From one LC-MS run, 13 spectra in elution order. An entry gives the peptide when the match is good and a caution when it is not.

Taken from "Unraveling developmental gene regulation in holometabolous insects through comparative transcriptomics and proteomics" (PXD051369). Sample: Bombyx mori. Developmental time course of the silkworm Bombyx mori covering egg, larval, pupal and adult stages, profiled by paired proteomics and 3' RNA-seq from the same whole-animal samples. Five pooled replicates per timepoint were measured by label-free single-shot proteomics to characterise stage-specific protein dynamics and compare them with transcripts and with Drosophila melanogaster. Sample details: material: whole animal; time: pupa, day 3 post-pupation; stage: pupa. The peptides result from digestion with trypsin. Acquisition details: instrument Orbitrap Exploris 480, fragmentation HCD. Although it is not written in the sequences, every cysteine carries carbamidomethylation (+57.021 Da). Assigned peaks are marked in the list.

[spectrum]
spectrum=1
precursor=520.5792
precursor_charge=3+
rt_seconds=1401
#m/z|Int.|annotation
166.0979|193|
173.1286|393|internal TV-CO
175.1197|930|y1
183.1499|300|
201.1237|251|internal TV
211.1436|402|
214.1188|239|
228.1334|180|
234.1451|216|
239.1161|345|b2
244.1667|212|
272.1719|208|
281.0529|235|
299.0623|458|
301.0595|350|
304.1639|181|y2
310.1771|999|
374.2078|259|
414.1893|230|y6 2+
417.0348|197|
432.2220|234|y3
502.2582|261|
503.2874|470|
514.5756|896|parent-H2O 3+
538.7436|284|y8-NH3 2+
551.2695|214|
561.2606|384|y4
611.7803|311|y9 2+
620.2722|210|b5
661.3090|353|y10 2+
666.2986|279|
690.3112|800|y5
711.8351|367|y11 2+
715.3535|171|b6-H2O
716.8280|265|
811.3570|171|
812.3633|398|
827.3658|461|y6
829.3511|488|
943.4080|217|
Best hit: HTVEH(ox)LHEEQER - favoured, 75%; or something unlisted - outside chance, 25%

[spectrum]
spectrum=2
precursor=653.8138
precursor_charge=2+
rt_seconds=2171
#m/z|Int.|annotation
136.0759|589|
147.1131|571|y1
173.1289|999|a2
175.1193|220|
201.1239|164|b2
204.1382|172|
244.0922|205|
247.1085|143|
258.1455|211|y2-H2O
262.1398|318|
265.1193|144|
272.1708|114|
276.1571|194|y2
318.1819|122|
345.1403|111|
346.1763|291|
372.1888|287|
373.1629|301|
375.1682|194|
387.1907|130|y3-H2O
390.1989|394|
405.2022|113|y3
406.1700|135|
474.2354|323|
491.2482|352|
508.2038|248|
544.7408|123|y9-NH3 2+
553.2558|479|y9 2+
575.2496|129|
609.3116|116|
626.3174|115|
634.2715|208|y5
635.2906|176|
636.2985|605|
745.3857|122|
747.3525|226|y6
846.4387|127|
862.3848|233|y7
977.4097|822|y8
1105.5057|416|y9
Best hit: SLKDDINDEEK with an M+1 precursor - secure, 99%
Theoretical neutral mass: 1304.6096 Da | Protein: Nardilysin (A0A8R2M1I9)

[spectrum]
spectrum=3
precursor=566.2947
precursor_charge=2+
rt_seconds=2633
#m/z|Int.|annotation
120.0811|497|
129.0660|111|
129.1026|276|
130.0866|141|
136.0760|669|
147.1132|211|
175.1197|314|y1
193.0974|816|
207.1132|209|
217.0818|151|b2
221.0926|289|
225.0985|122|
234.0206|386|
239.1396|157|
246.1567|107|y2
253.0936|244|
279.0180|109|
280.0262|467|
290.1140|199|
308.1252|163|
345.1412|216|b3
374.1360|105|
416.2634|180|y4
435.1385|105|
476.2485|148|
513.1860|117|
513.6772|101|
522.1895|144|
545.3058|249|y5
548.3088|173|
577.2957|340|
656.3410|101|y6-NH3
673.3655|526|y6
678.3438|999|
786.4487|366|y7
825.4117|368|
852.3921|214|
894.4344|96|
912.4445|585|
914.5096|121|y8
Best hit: TDQLQEAVAR with an M+1 precursor - secure, 99%
Theoretical neutral mass: 1129.5728 Da

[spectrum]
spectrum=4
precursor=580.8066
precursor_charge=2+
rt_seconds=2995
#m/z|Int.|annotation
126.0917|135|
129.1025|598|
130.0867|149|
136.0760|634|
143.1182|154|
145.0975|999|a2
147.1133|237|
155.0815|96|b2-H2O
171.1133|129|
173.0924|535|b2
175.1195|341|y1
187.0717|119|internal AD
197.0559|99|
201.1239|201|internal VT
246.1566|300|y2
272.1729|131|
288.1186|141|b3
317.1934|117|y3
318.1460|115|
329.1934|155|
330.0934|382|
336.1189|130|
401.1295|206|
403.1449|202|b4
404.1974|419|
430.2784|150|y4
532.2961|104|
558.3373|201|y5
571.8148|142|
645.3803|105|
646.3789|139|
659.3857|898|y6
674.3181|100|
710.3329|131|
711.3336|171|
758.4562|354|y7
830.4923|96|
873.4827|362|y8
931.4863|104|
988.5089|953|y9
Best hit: TADDVTQLAAR - probable, 90%
Theoretical neutral mass: 1159.5833 Da

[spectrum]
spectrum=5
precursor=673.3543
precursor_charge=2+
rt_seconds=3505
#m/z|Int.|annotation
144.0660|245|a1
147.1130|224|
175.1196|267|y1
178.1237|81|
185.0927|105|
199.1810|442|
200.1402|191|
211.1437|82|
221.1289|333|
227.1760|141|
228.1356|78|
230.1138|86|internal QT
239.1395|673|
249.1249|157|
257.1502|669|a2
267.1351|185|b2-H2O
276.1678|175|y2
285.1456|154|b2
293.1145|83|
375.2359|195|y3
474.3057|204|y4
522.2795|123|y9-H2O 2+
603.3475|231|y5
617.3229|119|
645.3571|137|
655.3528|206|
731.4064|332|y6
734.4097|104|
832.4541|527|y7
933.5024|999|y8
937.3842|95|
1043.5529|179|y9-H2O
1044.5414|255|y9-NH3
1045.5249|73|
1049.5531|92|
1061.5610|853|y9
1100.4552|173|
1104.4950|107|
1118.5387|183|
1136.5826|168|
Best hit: (ac)-EIQTTQEVVTR - favoured, 70%; or something unlisted - outside chance, 30%

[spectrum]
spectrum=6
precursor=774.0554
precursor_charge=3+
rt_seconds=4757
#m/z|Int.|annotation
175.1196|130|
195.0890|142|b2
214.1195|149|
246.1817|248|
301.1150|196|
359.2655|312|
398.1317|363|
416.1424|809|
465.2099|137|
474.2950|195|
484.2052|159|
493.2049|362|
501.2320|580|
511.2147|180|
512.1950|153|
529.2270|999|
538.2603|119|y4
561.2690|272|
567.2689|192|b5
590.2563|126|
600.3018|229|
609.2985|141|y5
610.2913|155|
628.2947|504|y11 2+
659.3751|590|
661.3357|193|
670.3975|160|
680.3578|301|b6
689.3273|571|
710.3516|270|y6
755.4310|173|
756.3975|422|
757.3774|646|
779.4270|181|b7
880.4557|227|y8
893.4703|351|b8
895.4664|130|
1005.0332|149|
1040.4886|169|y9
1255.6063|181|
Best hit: GHVCIIVNVASQCGLTANNYK with an M+2 precursor - secure, 99%
Theoretical neutral mass: 2317.1307 Da | Protein: Glutathione peroxidase (gpx, Q4H1F9)

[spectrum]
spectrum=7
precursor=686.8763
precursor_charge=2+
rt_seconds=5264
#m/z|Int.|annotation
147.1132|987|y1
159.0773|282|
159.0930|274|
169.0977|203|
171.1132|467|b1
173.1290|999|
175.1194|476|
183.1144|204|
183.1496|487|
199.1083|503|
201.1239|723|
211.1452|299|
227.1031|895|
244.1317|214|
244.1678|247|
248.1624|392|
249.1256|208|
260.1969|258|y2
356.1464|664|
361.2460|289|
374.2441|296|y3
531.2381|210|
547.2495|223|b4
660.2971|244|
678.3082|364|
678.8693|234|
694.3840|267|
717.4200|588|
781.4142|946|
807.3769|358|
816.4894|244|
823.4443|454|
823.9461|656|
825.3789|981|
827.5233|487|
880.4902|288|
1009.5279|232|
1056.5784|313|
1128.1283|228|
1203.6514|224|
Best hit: (ac)-KFNDPIEINLK - outside chance, 35%; or something unlisted - favoured, 65%

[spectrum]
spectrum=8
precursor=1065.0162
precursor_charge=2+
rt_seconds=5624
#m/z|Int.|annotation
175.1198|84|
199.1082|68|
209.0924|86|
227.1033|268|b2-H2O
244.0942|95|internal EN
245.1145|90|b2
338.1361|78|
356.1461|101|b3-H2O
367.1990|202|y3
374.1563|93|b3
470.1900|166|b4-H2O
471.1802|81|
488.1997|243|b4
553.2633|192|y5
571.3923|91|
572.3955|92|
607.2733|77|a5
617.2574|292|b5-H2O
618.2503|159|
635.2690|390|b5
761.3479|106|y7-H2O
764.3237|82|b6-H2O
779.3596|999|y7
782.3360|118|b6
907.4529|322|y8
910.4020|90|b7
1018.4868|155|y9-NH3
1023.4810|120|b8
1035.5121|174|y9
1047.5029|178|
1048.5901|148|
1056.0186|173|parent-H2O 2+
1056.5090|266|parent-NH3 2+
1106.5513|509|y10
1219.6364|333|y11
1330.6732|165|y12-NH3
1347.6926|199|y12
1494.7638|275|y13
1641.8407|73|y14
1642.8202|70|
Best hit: (ac)-TTENFFQLAQKPEGEGYK - favoured, 80%; or something unlisted - outside chance, 20%

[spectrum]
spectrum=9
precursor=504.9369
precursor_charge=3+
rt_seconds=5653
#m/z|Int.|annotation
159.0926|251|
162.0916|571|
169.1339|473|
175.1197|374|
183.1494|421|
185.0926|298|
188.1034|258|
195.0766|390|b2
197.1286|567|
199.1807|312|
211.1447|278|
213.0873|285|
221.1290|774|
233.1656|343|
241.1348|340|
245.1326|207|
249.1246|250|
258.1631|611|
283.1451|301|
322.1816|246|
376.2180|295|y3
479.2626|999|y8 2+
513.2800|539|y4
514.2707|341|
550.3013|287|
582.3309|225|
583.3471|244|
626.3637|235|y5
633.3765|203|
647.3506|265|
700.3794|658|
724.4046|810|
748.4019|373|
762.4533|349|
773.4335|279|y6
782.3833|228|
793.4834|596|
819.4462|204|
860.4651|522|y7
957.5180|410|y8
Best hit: D(-h2o)PTLFPSFIHTQK - uncertain, 45%; or DPT(-h2o)LFPSFIHTQK - outside chance, 35%; or something unlisted - outside chance, 20%
The peaks do not settle the modification site.

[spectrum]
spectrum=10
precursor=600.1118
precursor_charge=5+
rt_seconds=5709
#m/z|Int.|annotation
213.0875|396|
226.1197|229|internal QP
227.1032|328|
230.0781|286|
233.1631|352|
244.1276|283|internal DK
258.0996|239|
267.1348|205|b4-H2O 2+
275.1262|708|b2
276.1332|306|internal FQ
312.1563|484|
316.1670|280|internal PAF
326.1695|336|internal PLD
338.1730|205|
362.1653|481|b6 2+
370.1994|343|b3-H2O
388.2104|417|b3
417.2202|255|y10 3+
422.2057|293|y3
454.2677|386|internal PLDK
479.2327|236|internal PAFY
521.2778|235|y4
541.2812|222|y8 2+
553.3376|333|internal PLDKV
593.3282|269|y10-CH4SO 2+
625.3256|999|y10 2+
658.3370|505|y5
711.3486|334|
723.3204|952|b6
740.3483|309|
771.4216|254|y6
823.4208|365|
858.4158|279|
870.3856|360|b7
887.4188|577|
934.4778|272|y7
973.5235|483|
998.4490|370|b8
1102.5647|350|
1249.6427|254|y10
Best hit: HHIYGDFQPLDKVPVPAFYIHVM(ox)QK with an M+1 precursor - secure, 99%
Theoretical neutral mass: 2994.5215 Da

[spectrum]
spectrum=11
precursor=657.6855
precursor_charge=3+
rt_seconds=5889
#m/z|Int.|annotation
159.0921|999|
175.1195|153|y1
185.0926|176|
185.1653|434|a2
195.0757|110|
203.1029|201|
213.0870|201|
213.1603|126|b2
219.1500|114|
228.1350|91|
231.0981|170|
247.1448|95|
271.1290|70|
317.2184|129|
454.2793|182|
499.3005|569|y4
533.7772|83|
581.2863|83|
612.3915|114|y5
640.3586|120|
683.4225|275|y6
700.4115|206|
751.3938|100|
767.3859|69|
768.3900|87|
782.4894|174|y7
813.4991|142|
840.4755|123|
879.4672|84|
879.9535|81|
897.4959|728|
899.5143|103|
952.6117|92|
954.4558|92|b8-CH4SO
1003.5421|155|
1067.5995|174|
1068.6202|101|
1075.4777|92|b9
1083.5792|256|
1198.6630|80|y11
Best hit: LVFM(ox)QHMN(deam)GIVAIPNIR with an M+1 precursor - probable, 90%
Theoretical neutral mass: 1969.0278 Da

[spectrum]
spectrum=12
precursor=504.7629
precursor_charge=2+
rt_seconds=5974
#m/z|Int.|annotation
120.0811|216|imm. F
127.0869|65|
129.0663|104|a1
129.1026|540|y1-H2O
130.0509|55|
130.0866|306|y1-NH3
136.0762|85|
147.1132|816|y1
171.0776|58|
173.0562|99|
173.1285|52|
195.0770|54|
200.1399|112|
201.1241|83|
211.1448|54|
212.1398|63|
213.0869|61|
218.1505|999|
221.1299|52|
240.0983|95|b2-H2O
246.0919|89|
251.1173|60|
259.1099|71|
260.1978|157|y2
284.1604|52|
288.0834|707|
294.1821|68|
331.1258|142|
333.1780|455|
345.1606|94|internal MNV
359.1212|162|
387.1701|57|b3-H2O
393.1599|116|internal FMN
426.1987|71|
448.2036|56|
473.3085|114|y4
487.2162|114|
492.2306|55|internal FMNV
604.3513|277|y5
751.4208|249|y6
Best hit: (ac)-NTFMNVLK - probable, 85%; or something unlisted - outside chance, 15%
Theoretical neutral mass: 1007.5110 Da

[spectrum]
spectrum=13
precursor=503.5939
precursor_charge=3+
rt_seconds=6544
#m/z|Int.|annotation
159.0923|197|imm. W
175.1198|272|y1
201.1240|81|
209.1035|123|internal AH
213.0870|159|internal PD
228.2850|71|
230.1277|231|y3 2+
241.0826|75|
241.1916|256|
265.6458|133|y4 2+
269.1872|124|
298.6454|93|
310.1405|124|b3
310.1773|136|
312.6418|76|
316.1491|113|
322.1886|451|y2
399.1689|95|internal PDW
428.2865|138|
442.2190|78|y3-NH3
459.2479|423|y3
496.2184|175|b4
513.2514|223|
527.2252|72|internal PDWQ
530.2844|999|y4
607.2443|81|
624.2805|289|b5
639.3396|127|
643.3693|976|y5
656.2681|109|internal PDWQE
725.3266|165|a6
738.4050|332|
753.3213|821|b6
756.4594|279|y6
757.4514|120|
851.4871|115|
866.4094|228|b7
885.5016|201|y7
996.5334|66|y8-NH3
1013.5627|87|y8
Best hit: PPDWQEILAHFR - secure, 99%
Theoretical neutral mass: 1507.7572 Da | Protein: ATP-binding cassette sub-family E member 1 (692455, A0A8R2GBX1)